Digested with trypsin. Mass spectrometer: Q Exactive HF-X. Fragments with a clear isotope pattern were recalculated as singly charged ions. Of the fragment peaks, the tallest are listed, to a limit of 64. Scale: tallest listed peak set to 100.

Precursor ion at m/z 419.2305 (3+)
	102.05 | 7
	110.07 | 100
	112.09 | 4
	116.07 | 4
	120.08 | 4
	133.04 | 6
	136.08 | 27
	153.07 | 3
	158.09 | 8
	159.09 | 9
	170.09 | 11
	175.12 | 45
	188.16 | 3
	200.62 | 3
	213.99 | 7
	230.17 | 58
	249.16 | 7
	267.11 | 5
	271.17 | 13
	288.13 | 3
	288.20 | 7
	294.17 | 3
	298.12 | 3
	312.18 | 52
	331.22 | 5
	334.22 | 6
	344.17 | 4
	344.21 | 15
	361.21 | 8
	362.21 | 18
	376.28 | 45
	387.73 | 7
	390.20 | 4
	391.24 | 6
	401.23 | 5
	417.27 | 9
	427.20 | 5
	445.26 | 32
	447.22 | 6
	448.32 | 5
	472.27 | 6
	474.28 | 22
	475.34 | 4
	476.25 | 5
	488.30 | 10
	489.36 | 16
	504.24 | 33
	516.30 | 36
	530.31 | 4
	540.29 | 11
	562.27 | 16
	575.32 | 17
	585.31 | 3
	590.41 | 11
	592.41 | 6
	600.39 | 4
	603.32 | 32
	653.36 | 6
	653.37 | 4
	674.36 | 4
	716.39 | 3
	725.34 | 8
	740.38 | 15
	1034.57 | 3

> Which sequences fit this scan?
(tmt)-C(cam)GGVLIDHR (confident, 99%)

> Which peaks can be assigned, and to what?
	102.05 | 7 n/a
	110.07 | 100 H immonium
	112.09 | 4 R-NH3 immonium
	116.07 | 4 n/a
	120.08 | 4 n/a
	133.04 | 6 C(cam) immonium
	136.08 | 27 n/a
	153.07 | 3 n/a
	158.09 | 8 y1-NH3
	159.09 | 9 n/a
	170.09 | 11 n/a
	175.12 | 45 y1
	188.16 | 3 n/a
	200.62 | 3 n/a
	213.99 | 7 n/a
	230.17 | 58 whole tag
	249.16 | 7 n/a
	267.11 | 5 n/a
	271.17 | 13 n/a
	288.13 | 3 n/a
	288.20 | 7 n/a
	294.17 | 3 y2-H2O
	298.12 | 3 n/a
	312.18 | 52 y2
	331.22 | 5 n/a
	334.22 | 6 n/a
	344.17 | 4 n/a
	344.21 | 15 n/a
	361.21 | 8 n/a
	362.21 | 18 n/a
	376.28 | 45 n/a
	387.73 | 7 n/a
	390.20 | 4 b1
	391.24 | 6 n/a
	401.23 | 5 n/a
	417.27 | 9 n/a
	427.20 | 5 y3
	445.26 | 32 n/a
	447.22 | 6 b2
	448.32 | 5 n/a
	472.27 | 6 n/a
	474.28 | 22 n/a
	475.34 | 4 n/a
	476.25 | 5 a3
	488.30 | 10 n/a
	489.36 | 16 n/a
	504.24 | 33 b3
	516.30 | 36 n/a
	530.31 | 4 n/a
	540.29 | 11 y4
	562.27 | 16 n/a
	575.32 | 17 n/a
	585.31 | 3 n/a
	590.41 | 11 n/a
	592.41 | 6 n/a
	600.39 | 4 n/a
	603.32 | 32 n/a
	653.36 | 6 n/a
	653.37 | 4 y5
	674.36 | 4 n/a
	716.39 | 3 b5
	725.34 | 8 n/a
	740.38 | 15 n/a
	1034.57 | 3 n/a
Probably mixed in: (tmt)-NTAHEWIR (3+, m/z 419.23): y2 288.20, b2 445.26, y3 474.28, b3 516.30, y4 603.32, b4 653.36, y5 740.38